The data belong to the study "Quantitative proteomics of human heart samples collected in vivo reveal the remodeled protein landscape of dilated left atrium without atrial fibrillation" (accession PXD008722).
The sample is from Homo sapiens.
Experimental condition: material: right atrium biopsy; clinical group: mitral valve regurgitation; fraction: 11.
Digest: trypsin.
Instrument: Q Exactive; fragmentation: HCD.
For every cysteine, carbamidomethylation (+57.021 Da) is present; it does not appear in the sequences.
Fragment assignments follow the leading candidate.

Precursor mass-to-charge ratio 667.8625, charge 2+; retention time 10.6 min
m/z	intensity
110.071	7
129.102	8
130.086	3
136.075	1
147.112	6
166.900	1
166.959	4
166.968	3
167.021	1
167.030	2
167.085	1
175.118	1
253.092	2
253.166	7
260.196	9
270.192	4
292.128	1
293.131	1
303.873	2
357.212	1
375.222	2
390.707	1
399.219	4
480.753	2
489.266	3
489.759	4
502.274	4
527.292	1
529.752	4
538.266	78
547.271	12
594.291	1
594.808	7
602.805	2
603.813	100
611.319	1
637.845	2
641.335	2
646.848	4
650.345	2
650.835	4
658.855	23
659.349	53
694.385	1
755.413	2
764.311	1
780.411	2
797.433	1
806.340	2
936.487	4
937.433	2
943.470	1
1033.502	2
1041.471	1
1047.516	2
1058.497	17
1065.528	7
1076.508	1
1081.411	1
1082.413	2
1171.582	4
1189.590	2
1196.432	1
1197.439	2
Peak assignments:
  147.112 y(1) +K
  260.196 y(2) +L
  375.222 y(3) +D
  694.385 y(5) +RY
  936.487 y(7) +QN
  1065.528 y(8) +E
  611.319 y(9)^2 +R
  270.192 b(2) +IR
  527.292 b(4) +EQ
  641.335 b(5) +N
  797.433 b(6) +R
  399.219 b(6)^2
  480.753 b(7)^2 +Y
  538.266 b(8)^2 +D
  594.808 b(9)^2 +L
  129.102 y(1)-H2O
  130.086 y(1)-NH3
  357.212 y(3)-H2O
  1047.516 y(8)-H2O
  602.805 y(9)-NH3^2
  253.166 b(2)-NH3
  780.411 b(6)-NH3
  390.707 b(6)-NH3^2
  943.470 b(7)-NH3
  1058.497 b(8)-NH3
  529.752 b(8)-NH3^2
  1171.582 b(9)-NH3
  658.855 parent-H2O^2
  659.349 parent-NH3^2
  136.075 Imm-Y
Plausible peptides: {"IREQNRYDLK": "almost certain, 99%"}
Calculated monoisotopic mass: 1333.7102 Da
Error: +0.1 ppm
Share of listed intensity explained: 59%
Cleavages seen: 9 of 9
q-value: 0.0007
Species: Homo sapiens
Order taken from the database: none